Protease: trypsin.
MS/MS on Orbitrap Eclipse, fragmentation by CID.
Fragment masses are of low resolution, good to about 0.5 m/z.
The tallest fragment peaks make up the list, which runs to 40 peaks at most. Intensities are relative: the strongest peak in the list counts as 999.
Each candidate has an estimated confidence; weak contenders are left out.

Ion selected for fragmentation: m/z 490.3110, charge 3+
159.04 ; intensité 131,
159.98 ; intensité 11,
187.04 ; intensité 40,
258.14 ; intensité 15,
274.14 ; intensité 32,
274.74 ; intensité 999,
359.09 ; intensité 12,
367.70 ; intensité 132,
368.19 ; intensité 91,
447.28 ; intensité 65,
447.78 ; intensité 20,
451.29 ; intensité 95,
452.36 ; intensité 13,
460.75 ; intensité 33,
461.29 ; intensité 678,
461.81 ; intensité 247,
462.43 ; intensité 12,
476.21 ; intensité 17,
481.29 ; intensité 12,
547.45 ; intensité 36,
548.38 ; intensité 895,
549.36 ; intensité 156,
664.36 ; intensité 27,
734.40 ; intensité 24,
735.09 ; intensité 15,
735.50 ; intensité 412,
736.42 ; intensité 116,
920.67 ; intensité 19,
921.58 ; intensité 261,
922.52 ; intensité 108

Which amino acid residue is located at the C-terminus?
The residue is lysine (K).

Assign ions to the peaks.
274.74 [y2++], 548.38 [y2], 461.29 [b5++], 735.50 [b4], 921.58 [b5], 549.36 [y2 isotope], 367.70 [y3++], 159.04 [imm W], 736.42 [b4 isotope], 922.52 [b5 isotope], 451.29 [y1], 368.19 [b4++], 664.36 [b3], 734.40 [y3], 452.36 [y1 isotope]

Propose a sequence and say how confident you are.
(+304.21)-IVFAWPK(+304.21)
Probability correct: 99%